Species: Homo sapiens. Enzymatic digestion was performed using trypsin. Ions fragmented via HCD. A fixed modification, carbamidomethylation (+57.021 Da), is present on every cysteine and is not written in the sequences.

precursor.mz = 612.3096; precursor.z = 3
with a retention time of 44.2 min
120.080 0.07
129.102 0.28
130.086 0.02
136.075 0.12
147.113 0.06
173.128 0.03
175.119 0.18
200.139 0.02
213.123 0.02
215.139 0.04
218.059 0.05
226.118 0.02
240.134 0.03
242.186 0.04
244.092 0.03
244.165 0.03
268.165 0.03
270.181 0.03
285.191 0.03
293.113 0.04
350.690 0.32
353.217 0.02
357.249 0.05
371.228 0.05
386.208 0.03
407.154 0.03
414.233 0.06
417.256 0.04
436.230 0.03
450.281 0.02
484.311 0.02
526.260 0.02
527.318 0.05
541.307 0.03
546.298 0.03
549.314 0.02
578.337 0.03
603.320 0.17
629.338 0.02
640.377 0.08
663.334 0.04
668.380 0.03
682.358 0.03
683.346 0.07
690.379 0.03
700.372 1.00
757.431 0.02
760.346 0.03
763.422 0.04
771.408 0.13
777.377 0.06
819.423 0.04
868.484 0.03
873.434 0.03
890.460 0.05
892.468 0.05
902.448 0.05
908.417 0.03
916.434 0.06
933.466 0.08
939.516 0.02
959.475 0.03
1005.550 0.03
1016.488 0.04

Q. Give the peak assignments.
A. 175.119 [y1 +R] | 417.256 [y3 +NK] | 546.298 [y4 +E] | 603.320 [y5 +G] | 700.372 [y6 +P] | 350.690 [y6^2+] | 771.408 [y7 +A] | 386.208 [y7^2+] | 902.448 [y8 +M] | 1016.488 [y9 +N] | 285.191 [b2 +(+43.01)-LK] | 414.233 [b3 +E] | 527.318 [b4 +I] | 690.379 [b5 +Y] | 819.423 [b6 +E] | 933.466 [b7 +N] | 682.358 [y6-18] | 683.346 [y6-17] | 268.165 [b2-17] | 916.434 [b7-17] | 129.102 [a1] | 226.118 [APG internal] | 244.092 [EN internal] | 293.113 [YE internal] | 353.217 [KEI-18 internal] | 371.228 [KEI internal] | 407.154 [YEN internal] | 526.260 [PGENK internal] | 136.075 [immonium Y]

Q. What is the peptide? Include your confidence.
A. (+43.01)-LKEIYENMAPGENKR (prob. 0.99)